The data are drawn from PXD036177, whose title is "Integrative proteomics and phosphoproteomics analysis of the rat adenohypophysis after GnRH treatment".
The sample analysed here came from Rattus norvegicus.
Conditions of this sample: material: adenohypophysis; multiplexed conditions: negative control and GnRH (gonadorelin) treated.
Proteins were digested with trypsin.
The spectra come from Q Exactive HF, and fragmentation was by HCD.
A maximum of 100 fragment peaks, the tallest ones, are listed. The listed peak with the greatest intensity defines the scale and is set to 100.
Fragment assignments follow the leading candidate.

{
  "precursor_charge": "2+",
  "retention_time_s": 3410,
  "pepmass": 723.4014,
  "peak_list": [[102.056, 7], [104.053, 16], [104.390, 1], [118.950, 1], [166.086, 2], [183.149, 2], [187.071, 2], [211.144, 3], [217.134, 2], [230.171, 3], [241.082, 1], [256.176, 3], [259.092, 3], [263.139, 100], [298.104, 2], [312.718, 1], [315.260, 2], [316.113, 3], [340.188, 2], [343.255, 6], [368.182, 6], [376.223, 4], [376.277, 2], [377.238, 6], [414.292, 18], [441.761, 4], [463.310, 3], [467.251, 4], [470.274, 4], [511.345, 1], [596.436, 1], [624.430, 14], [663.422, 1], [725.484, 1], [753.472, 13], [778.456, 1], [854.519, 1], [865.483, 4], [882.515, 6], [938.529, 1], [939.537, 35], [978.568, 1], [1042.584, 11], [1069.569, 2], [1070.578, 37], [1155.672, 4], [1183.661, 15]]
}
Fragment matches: y1 at 166.086; y2 at 263.139; y3 at 376.223; b1 at 343.255; b2 at 414.292; b3 at 511.345; b4 at 624.430; b5 at 753.472; b6 at 882.515; b7 at 939.537; b8 at 1070.578; b9 at 1183.661; a1 at 315.260; a4 at 596.436; a6 at 854.519; a8 at 1042.584; a9 at 1155.672; internal-PL-CO at 183.149; internal-EG at 187.071; internal-PL at 211.144; internal-EE-H2O at 241.082; internal-EE at 259.092; internal-EEG-H2O at 298.104; internal-EEG at 316.113; internal-PLE at 340.188; E immonium at 102.056; M immonium at 104.053; intact tag at 230.171
Assignment: [TMT6plex]-IAPLEEGMLPF (high)
Modifications: a TMT 6/10/11-plex tag on the N-terminus
Molecular formula: C65[13C]4H109N12[15N]O18S
Calculated monoisotopic mass: 1444.7839 Da
Precursor mass error: +3.0 ppm
Organism: Rattus norvegicus
Termini: one end was not made by the enzyme
Residues whose order the peaks leave open: none